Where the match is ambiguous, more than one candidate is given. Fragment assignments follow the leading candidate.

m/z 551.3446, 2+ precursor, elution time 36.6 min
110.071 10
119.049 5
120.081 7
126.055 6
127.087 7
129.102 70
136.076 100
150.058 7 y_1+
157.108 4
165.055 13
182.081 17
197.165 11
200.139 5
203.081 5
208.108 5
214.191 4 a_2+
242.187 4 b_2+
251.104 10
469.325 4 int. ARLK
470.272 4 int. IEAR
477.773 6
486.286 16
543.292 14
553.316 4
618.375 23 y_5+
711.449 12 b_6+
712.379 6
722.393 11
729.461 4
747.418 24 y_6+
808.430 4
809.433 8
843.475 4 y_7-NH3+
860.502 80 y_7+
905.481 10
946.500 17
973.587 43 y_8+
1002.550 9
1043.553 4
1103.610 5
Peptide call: KIIEARLKM
Estimated probability: 0.99
Other contenders: none found
Formula: C49H92N14O12S
Precursor error: +0.6 ppm
Bond coverage: 6 of 8
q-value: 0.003
Protein: Proteasome subunit beta type-1 (PSMB1, P20618)
Residues: 94-102
Species: Homo sapiens
Order taken from the database: A5-R6, L7-K8

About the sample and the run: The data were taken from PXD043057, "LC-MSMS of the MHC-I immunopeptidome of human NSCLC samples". The analysed material came from Homo sapiens. These peptides were analyzed without prior protease digestion. The experiment used orbitrap as its mass spectrometer.